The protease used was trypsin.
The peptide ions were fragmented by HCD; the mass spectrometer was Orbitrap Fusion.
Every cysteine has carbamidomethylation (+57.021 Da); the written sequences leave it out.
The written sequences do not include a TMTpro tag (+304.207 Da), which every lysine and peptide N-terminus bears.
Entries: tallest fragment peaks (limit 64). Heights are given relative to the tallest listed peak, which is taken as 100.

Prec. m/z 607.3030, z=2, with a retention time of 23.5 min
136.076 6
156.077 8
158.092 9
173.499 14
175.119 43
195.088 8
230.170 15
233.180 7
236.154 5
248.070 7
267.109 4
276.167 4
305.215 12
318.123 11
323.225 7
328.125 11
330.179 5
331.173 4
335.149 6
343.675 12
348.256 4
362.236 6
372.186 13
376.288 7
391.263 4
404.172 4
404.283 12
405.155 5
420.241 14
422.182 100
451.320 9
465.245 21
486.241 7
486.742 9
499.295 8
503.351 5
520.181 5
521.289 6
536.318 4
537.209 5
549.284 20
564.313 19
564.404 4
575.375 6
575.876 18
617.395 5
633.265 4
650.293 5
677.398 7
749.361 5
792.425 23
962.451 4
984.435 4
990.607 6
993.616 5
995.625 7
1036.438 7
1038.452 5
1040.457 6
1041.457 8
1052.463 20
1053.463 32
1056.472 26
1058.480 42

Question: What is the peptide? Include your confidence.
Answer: CVLDSCR
Confidence: 99%

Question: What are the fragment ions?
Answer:
158.092	y1-NH3
175.119	y1
305.215	whole tag
318.123	y2-NH3
335.149	y2
404.172	y3-H2O
405.155	y3-NH3
422.182	y3
465.245	b1
520.181	y4-NH3
536.318	a2
537.209	y4
564.313	b2
633.265	y5-NH3
650.293	y5
677.398	b3
749.361	y6
792.425	b4

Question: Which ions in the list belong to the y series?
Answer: y1, y2, y3, y4, y5 and y6.

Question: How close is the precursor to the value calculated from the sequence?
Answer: m/z calculated: 607.3031. Resulting error: -0.1 ppm.

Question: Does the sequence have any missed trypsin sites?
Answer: It has none.

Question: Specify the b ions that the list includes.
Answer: b1, b2, b3 and b4.